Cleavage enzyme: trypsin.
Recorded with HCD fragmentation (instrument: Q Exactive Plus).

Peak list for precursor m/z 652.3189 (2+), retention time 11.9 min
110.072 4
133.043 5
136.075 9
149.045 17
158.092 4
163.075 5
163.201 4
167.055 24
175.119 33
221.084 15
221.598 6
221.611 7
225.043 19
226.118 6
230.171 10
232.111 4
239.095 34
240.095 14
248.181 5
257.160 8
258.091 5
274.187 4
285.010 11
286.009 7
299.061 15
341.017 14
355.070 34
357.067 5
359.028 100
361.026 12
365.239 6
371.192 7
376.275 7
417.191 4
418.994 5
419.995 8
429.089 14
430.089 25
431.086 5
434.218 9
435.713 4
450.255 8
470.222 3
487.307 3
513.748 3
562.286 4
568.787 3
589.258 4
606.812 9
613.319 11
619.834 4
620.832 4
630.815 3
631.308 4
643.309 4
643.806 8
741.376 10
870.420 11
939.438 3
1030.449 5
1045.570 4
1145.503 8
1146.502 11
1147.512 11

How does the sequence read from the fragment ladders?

The uncharged mass of the precursor at m/z 652.3189 (2+) is 1302.623 Da.

y ladder, starting at 19.018 for water plus a proton, read from the C-terminus:
y1 175.119: +156.101 = R
y2 274.187: +99.068 = V
y3 434.218: +160.031 = C(+57.02)
Interval from the last y ion to the full peptide (MH+): 869.41 = a gap, not read here

b series, N-terminal end first, starting from the mass of a proton (1.007):
b2 450.255: +449.248 = possibly G + Y, after taking off the terminal +229.16 (order not shown)
b3 613.319: +163.064 = Y
b4 741.376: +128.057 = Q
b5 870.420: +129.044 = E
b6 1030.449: +160.029 = C(+57.02)
Step from the final b ion to the whole peptide (MH+ - H2O): 255.17 = possibly R + V (order not shown)

Reading, N- to C-terminus: {449.248}YQEC(cam)VR (unresolved stretches are given as masses).

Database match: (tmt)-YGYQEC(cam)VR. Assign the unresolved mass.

- (tmt)-YG: calculated 449.248, observed 449.248
The peptide's calculated mass is 1302.623 Da.

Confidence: 0.99
Assignments: 133.043: imm C(cam) | 136.075: imm Y | 158.092: y1-NH3 | 175.119: y1 | 230.171: cleaved tag | 257.160: y2-NH3 | 274.187: y2 | 365.239: a1 | 417.191: y3-NH3 | 434.218: y3 | 450.255: b2 | 613.319: b3 | 643.309: precursor-H2O++ | 643.806: precursor-NH3++ | 741.376: b4 | 870.420: b5 | 1030.449: b6